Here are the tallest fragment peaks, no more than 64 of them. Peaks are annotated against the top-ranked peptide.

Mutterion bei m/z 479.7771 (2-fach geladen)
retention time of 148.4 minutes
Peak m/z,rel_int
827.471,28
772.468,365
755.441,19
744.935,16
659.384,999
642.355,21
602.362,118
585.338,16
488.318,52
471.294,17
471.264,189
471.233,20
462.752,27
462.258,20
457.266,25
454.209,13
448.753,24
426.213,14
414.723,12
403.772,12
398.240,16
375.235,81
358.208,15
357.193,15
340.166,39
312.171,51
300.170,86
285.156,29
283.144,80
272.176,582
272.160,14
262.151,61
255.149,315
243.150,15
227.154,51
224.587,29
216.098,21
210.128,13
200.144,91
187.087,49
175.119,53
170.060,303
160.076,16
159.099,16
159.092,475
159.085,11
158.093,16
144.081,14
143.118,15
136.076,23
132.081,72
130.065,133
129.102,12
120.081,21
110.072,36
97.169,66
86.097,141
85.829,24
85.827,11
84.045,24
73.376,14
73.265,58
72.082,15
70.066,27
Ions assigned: immonium L/I = 86.097, y1-NH3 = 158.093, immonium W = 159.092, y1 = 175.119, y2 = 262.151, a2 = 272.176, LGN internal = 285.156, b2 = 300.170, b3 = 357.193, y3-NH3 = 358.208, y3 = 375.235, LGNL internal = 398.240, b4-NH3 = 454.209, b4 = 471.233, parent-NH3++ = 471.264, y4-NH3 = 471.294, y4 = 488.318, y5-NH3 = 585.338, y5 = 602.362, y6-NH3 = 642.355, y6 = 659.384, y7-NH3 = 755.441, y7 = 772.468
Call: WLGNLLSR
Estimated probability: 0.99
Mods: none
Precursor error: +0.0 ppm
Cleavages seen: 7 of 7
Protein: Pre-mRNA-processing-splicing factor 8 (Prp8, A1Z8U0)
Residues: 711-718
Organism: Drosophila melanogaster

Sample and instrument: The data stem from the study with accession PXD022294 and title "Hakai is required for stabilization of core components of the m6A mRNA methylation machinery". Taxon: Drosophila melanogaster. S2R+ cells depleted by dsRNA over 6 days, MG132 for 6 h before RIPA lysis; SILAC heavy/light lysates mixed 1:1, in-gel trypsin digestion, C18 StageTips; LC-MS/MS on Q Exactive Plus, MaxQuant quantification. Experimental condition: strain: S2R+; material: cells; genotype: control knockdown (lacZ dsRNA). Digested with trypsin. MS instrument: Q Exactive Plus | fragmentation: HCD.